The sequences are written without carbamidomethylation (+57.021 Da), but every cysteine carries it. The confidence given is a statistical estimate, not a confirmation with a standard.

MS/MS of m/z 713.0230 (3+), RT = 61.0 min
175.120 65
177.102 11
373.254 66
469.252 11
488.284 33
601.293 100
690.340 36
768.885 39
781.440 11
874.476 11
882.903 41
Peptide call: ITRDDERTEFALSDDVVR
Probability: 90%
Mods: none | Chemical formula: C89H145N27O34 | Calculated monoisotopic mass: 2136.0447 Da | Precursor mass error: +1.1 ppm | Bond coverage: 5 of 17 | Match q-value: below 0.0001 | Observed mass: 2136.047 Da
Fragment annotation:
175.120 65 <y1>
177.102 11 <?>
373.254 66 <y3>
469.252 11 <?>
488.284 33 <y4>
601.293 100 <b5>
690.340 36 <y6>
768.885 39 <y13 2+>
781.440 11 <?>
874.476 11 <?>
882.903 41 <b15 2+>

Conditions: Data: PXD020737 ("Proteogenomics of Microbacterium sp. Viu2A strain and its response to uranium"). The origin of the sample is Microbacterium sp. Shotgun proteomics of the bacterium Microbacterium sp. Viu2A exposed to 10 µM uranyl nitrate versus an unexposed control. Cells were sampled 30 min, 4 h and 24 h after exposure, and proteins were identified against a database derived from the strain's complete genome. The digest was prepared with trypsin. MS used: Q Exactive HF.